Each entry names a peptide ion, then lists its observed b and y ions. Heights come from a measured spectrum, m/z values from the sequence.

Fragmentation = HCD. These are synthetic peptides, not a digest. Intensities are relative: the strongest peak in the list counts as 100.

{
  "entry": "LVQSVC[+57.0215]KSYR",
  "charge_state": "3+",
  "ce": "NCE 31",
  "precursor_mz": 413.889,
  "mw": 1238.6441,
  "ions": [[175.119, 41, "y1"], [213.160, 30, "b2"], [338.182, 21, "y2"], [357.174, 74, "y5^2"], [406.708, 15, "y6^2"], [425.214, 64, "y3"], [450.224, 68, "y7^2"], [514.253, 61, "y8^2"], [553.309, 47, "y4"], [563.787, 60, "y9^2"], [713.340, 100, "y5"], [812.408, 39, "y6"], [899.440, 64, "y7"]]
}

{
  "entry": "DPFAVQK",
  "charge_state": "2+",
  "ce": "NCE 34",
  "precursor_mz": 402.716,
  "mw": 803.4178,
  "ions": [[147.113, 32, "y1"], [213.087, 35, "b2"], [275.171, 49, "y2"], [296.676, 1, "y5^2"], [345.203, 54, "y6^2"], [360.155, 23, "b3"], [374.240, 45, "y3"], [431.193, 19, "b4"], [445.277, 100, "y4"], [530.261, 6, "b5"], [592.345, 83, "y5"], [689.398, 5, "y6"]]
}

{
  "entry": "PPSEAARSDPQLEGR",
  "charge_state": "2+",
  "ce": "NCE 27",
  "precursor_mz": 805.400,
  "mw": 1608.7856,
  "ions": [[175.119, 1, "y1"], [232.140, 9, "y2"], [600.310, 3, "y11^2"], [699.378, 100, "y6"], [708.347, 4, "y13^2"], [709.363, 1, "b7"], [756.874, 5, "y14^2"], [796.395, 24, "b8"], [814.405, 3, "y7"], [911.422, 98, "b9"], [1378.660, 5, "b13"]]
}

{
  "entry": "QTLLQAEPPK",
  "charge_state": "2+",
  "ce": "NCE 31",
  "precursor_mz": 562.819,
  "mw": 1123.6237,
  "ions": [[147.113, 30, "y1"], [230.114, 15, "b2"], [244.166, 16, "y2"], [335.182, 6, "y6^2"], [341.218, 100, "y3"], [343.198, 6, "b3"], [391.724, 5, "y7^2"], [456.282, 5, "b4"], [541.298, 28, "y5"], [669.357, 36, "y6"], [782.441, 15, "y7"], [895.525, 16, "y8"], [996.572, 8, "y9"]]
}

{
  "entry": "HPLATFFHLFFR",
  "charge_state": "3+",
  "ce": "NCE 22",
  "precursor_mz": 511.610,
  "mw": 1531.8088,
  "ions": [[175.119, 2, "y1"], [235.119, 17, "b2"], [360.203, 14, "y5^2"], [433.737, 3, "y6^2"], [469.256, 18, "y3"], [476.245, 26, "b8^2"], [532.787, 11, "b9^2"], [582.340, 27, "y4"], [593.314, 9, "y9^2"], [649.856, 26, "y10^2"], [667.356, 7, "b6"], [698.382, 100, "y11^2"], [719.399, 10, "y5"], [814.425, 11, "b7"], [1185.620, 3, "y9"]]
}